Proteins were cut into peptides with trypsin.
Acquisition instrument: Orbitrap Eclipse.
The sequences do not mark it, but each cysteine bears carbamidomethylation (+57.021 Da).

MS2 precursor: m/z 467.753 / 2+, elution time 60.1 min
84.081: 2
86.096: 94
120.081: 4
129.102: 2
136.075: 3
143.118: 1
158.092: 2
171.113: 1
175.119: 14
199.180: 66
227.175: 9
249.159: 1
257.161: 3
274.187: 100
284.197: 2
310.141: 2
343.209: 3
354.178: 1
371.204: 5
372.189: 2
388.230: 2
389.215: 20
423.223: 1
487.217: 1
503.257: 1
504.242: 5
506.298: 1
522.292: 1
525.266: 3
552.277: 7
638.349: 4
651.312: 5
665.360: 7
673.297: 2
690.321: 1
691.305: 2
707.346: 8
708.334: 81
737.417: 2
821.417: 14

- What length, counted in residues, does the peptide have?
  8 amino acid residues.

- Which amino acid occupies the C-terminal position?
  R = arginine.

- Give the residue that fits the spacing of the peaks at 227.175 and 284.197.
  Gap: 57.022 | Match: glycine (G) | Residue mass: 57.021

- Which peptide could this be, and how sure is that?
  IIGFDN[Deamidated]VR (confidence 0.99)

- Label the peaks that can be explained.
  274.187: y2; 86.096: L/I immonium; 708.334: y6; 199.180: a2; 389.215: y3; 821.417: y7; 175.119: y1; 227.175: b2; 371.204: y3-H2O; 504.242: y4; 651.312: y5; 120.081: F immonium; 257.161: y2-NH3; 284.197: b3; 372.189: y3-NH3; 691.305: y6-NH3; 158.092: y1-NH3; 171.113: internal IG; 690.321: y6-H2O; 143.118: internal IG-CO; 487.217: y4-NH3

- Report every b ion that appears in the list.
  b2 and b3.